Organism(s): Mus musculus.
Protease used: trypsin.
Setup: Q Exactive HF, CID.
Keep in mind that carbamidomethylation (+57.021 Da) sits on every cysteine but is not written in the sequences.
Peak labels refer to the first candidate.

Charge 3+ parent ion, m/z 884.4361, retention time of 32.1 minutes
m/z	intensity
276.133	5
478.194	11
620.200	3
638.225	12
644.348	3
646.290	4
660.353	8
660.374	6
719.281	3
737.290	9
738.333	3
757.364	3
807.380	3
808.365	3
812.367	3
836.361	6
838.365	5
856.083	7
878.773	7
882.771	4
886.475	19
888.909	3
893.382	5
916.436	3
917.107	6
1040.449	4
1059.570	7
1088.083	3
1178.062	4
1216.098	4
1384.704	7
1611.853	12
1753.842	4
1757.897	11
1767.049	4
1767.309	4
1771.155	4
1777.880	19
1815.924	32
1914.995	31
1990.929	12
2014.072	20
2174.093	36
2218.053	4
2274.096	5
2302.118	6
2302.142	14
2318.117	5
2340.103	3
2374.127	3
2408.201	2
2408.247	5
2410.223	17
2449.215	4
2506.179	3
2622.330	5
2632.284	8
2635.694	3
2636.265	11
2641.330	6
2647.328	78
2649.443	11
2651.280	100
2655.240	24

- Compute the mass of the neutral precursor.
  It comes to 2650.286 Da, via (m/z − 1.00728) × 3.

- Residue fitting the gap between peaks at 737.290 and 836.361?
  Between the peaks lies a gap of 99.071, matching valine (V), for which the residue mass is 99.068.

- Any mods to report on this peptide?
  None to report.

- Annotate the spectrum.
  1059.570 (y10), 1384.704 (y13 +HST), 1611.853 (y16 +GGI), 1815.924 (y18 +GF), 1914.995 (y19 +V), 2014.072 (y20 +V), 2174.093 (y21 +C), 2302.142 (y22 +Q), 2449.215 (y23 +F), 478.194 (b4), 638.225 (b5 +C), 737.290 (b6 +V), 836.361 (b7 +V), 893.382 (b8 +G), 1040.449 (b9 +F), 888.909 (b17(2+)), 1990.929 (b19 +TI), 1216.098 (y23-H2O(2+)), 719.281 (b6-H2O), 808.365 (a7), 2651.280 (prec)

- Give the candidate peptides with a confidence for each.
  SDFQCVVGFGGIHSTPSTILSDQAK
Confidence: firm, 99%
Other candidates: none

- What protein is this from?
  Kelch-like protein 22 (Klhl22, Q99JN2), residues 295 to 319.

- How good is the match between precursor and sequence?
  That is an error of +6.3 ppm, since the calculated m/z is 884.4305.

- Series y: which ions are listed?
  y10, y13, y16, y18, y19, y20, y21, y22 and y23.

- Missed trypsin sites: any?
  The peptide contains none.